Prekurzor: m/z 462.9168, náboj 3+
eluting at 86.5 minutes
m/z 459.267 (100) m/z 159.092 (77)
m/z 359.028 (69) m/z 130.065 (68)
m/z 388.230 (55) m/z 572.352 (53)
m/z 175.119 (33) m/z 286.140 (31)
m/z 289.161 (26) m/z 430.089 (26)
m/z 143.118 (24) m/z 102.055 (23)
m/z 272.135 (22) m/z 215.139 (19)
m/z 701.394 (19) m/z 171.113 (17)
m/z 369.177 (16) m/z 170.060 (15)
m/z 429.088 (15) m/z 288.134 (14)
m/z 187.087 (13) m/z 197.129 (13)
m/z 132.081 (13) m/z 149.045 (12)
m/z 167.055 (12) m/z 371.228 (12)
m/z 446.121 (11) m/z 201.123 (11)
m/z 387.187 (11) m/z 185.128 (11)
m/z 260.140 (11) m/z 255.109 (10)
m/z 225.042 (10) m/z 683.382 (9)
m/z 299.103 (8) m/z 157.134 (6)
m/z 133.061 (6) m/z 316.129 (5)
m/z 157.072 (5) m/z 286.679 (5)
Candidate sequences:
  LGDITWEIAVNR (confident)
Mods: none | Mass error: -1.3 ppm | Matched intensity: 64% | Bond coverage: 8 of 11 | From protein: UNC-52/Perlecan, putative (Bm8494, A0A4E9FES7) | Measured neutral mass: 1385.729 Da
Fragment annotation:
ion	m/z
y(1)	175.119
y(2)	289.161
y(3)	388.230
y(4)	459.267
y(5)	572.352
y(5)^2	286.679
y(6)	701.394
b(2)	171.113
b(3)	286.140
y(2)-NH3	272.135
y(6)-H2O	683.382
a(2)	143.118
int. IA-CO	157.134
int. IA	185.128
int. IT-H2O	197.129
int. IT	215.139
int. TW-CO	260.140
int. TW	288.134
int. WE	316.129
int. GDIT	387.187
imm E	102.055
imm W	159.092

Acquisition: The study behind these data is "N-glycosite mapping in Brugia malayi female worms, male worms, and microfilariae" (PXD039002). The specimen is from Brugia malayi. The sample: material: whole worms; time: adult female; treatment: PNGase F deglycosylation in 18O water; extract: total tryptic peptides (no enrichment). Digestion enzyme: trypsin. Fragment spectra were generated by HCD and measured on Q Exactive.